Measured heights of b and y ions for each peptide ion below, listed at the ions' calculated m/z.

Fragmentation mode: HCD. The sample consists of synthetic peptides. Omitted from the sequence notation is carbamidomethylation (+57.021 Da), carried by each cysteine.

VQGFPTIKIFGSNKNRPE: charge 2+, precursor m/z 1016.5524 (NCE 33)
148.060	3	y1
228.134	68	b2
245.113	10	y2
285.156	100	b3
401.214	7	y3
432.224	14	b4
515.257	8	y4
581.304	3	y10 2+
630.325	3	b6
643.352	7	y5
645.352	12	y11 2+
701.894	7	y12 2+
743.409	7	b7
752.418	3	y13 2+
757.395	10	y6
800.944	41	y14 2+
844.427	8	y7
874.478	7	y15 2+
894.499	3	b16 2+
901.449	36	y8
902.989	12	y16 2+
967.018	3	y17 2+
984.588	5	b9
1048.517	68	y9
1131.656	3	b10
1161.601	51	y10
1289.696	53	y11
1402.780	14	y12
1503.828	10	y13
1600.881	56	y14
1804.970	7	y16

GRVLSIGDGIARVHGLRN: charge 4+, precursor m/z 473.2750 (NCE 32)
214.130	3	b2
257.161	4	b5 2+
298.667	1	y5 2+
313.198	4	b3
345.877	1	y9 3+
364.884	8	y10 3+
403.227	5	y11 3+
422.234	6	y12 3+
426.282	9	b4
459.267	8	y4
461.770	32	y8 2+
513.314	67	b5
518.312	9	y9 2+
546.823	61	y10 2+
596.326	6	y5
604.336	27	y11 2+
626.398	9	b6
632.847	100	y12 2+
683.420	5	b7
689.389	5	y13 2+
695.395	2	y6
732.905	2	y14 2+
798.447	3	b8
855.468	3	b9

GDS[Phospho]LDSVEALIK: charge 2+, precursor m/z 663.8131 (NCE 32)
147.113	39	y1
173.056	7	b2
260.197	21	y2
340.054	12	b3
373.281	9	y3
444.318	15	y4
568.165	3	b5
573.361	27	y5
635.302	6	y11 2+
672.429	17	y6
759.461	56	y7
874.488	100	y8
987.572	12	y9

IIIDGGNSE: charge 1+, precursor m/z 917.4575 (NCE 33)
227.175	100	b2
235.092	15	y2
340.259	10	b3
349.135	9	y3
455.286	13	b4
463.178	9	y5
578.205	11	y6
691.289	21	y7

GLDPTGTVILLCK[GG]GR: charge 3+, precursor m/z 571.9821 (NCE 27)
171.113	41	b2
175.119	4	y1
232.140	9	y2
286.140	30	b3
317.658	6	y4 2+
374.200	9	y5 2+
430.742	6	y6 2+
474.278	10	y3
615.853	7	y10 2+
634.309	51	y4
666.377	9	y11 2+
714.903	100	y12 2+
747.393	46	y5
772.417	42	y13 2+
854.462	4	b9
860.477	37	y6
973.561	34	y7
1072.630	13	y8
1230.699	7	y10
1331.746	4	y11

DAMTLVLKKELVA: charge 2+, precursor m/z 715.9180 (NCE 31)
187.071	46	b2
189.123	37	y2
302.207	6	y3
318.112	69	b3
419.159	100	b4
450.300	6	y8 2+
506.842	17	y9 2+
532.244	54	b5
557.366	40	y10 2+
559.345	31	y5
565.318	17	b10 2+
621.860	34	b11 2+
622.886	37	y11 2+
631.312	40	b6
658.405	14	y12 2+
671.394	37	b12 2+
687.440	37	y6
744.396	11	b7
800.524	60	y7
899.592	57	y8
1000.586	11	b9
1012.677	31	y9
1113.724	23	y10
1129.629	20	b10
1242.713	20	b11
1244.765	6	y11

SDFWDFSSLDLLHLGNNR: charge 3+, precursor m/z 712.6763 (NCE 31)
175.119	12	y1
203.066	35	b2
289.162	6	y2
350.135	37	b3
355.688	9	y6 2+
412.230	5	y7 2+
460.226	59	y4
468.772	11	y8 2+
526.286	12	y9 2+
536.214	9	b4
573.310	52	y5
582.828	10	y10 2+
626.344	24	y11 2+
651.241	7	b5
669.860	43	y12 2+
710.369	100	y6
743.394	47	y13 2+
800.908	81	y14 2+
823.453	41	y7
893.947	34	y15 2+
936.537	24	y8
1051.564	36	y9
1164.648	13	y10
1251.680	10	y11
1338.712	11	y12
1485.781	5	y13

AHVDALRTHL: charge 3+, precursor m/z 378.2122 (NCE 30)
132.102	42	y1
209.103	100	b2
269.161	9	y2
308.172	13	b3
320.200	4	y5 2+
355.719	25	y6 2+
370.208	5	y3
382.214	5	b7 2+
413.233	26	y7 2+
423.199	12	b4
432.738	3	b8 2+
462.767	38	y8 2+
494.236	5	b5
526.310	9	y4
531.296	8	y9 2+
639.394	9	y5
710.431	21	y6
825.458	37	y7
864.469	3	b8
924.526	5	y8

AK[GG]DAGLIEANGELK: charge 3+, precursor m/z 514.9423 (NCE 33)
147.113	16	y1
260.197	20	y2
314.182	7	b2
335.680	2	b6 2+
429.209	9	b3
446.261	14	y4
500.246	3	b4
557.268	33	b5
560.304	23	y5
615.322	2	y12 2+
631.341	60	y6
670.352	100	b6
760.384	92	y7
783.436	14	b7
873.468	18	y8
912.479	3	b8

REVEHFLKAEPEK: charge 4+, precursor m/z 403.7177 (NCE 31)
147.113	19	y1
187.108	9	y3 2+
286.151	9	b2
287.148	7	y5 2+
326.164	46	b5 2+
351.195	4	y6 2+
366.870	8	y9 3+
370.873	6	b9 3+
373.208	55	y3
385.219	19	b3
399.698	41	b6 2+
407.737	5	y7 2+
413.888	6	b10 3+
446.238	16	b11 3+
456.240	22	b7 2+
481.271	9	y8 2+
489.253	6	b12 3+
502.251	4	y4
514.262	47	b4
520.288	100	b8 2+
549.801	4	y9 2+
555.806	11	b9 2+
573.288	12	y5
620.328	10	b10 2+
651.321	23	b5
701.383	7	y6
798.389	5	b6
814.467	3	y7
911.473	7	b7
961.535	2	y8

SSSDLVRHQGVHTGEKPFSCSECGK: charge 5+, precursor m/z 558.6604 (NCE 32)
147.113	37	y1
175.071	100	b2
204.134	33	y2
364.165	43	y3
377.130	7	b4
493.208	10	y4
536.215	67	y9 2+
541.901	43	y14 3+
580.240	47	y5
593.931	10	y16 3+
652.329	10	b12 2+
682.304	10	y18 3+
693.295	33	y12 2+
734.337	17	y19 3+
737.352	13	b20 3+
740.270	40	y6
743.819	50	y13 2+
767.360	17	y20 3+
805.055	20	y21 3+
812.348	37	y14 2+
827.302	70	y7
843.397	13	y22 3+
890.393	7	y16 2+
954.422	7	y17 2+
974.371	20	y8
1071.423	40	y9

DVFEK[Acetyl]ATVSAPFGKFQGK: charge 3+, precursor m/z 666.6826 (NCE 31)
147.113	3	y1
204.134	10	y2
215.103	38	b2
332.193	6	y3
362.171	11	b3
454.753	44	y8 2+
479.261	11	y4
490.272	10	y9 2+
491.214	3	b4
533.788	12	y10 2+
583.322	15	y11 2+
607.356	2	y5
633.846	25	y12 2+
664.378	17	y6
669.364	43	y13 2+
754.417	42	y14 2+
811.446	14	y7
818.938	27	y15 2+
892.473	39	y16 2+
908.499	100	y8
979.536	19	y9
1066.568	49	y10
1165.636	11	y11
1266.684	18	y12
1337.721	13	y13

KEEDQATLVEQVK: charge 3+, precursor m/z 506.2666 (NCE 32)
147.113	15	y1
246.181	12	y2
258.145	3	b2
301.679	6	y5 2+
315.640	8	b5 2+
351.159	4	b6 2+
358.221	5	y6 2+
374.240	12	y3
387.187	5	b3
401.682	9	b7 2+
458.225	1	b8 2+
502.214	18	b4
503.282	51	y4
602.351	100	y5
630.273	32	b5
701.310	28	b6
715.435	48	y6
802.358	17	b7
816.483	26	y7
887.520	4	y8
915.442	10	b8